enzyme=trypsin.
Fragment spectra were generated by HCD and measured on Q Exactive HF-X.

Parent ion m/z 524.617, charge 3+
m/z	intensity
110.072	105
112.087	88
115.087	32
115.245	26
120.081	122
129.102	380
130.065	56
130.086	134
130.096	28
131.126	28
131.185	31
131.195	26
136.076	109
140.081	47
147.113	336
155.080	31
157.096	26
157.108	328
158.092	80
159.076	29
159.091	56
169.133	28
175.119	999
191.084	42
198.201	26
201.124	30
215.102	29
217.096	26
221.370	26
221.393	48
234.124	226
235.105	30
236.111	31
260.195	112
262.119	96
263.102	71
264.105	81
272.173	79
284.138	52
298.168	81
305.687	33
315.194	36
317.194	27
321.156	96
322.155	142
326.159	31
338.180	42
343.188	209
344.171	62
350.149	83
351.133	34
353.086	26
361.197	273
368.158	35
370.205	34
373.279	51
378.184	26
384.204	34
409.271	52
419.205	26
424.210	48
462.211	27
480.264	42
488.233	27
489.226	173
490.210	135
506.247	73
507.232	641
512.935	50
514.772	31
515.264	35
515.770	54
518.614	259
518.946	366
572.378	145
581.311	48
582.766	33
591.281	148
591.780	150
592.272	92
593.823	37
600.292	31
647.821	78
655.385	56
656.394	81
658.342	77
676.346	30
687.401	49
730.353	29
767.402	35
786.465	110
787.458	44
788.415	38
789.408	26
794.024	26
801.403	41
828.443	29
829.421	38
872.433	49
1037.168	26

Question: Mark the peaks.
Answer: {"y1": 147.113, "y2": 260.195, "y3": 373.279, "y7": 788.415, "y9^2+": 515.770, "y10^2+": 593.823, "y11^2+": 658.342, "b5": 655.385, "b10^2+": 600.292, "y1-18": 129.102, "y1-17": 130.086, "b2-18^2+": 120.081, "b6-17": 767.402, "b6-17^2+": 384.204, "b10-18^2+": 591.281, "b11-18^2+": 647.821, "p-18^3+": 518.614, "p-17^3+": 518.946, "R-17 immonium": 112.087, "b10-18^2+ M+1": 591.780}

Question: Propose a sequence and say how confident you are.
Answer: QKERLEGENDLLK
P(correct): 0.99

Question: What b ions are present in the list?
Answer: b5 and b10.

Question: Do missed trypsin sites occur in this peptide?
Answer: The chain stayed uncut after K2 and R4, which makes 2.

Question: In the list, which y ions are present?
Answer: y1, y2, y3, y7, y9, y10 and y11.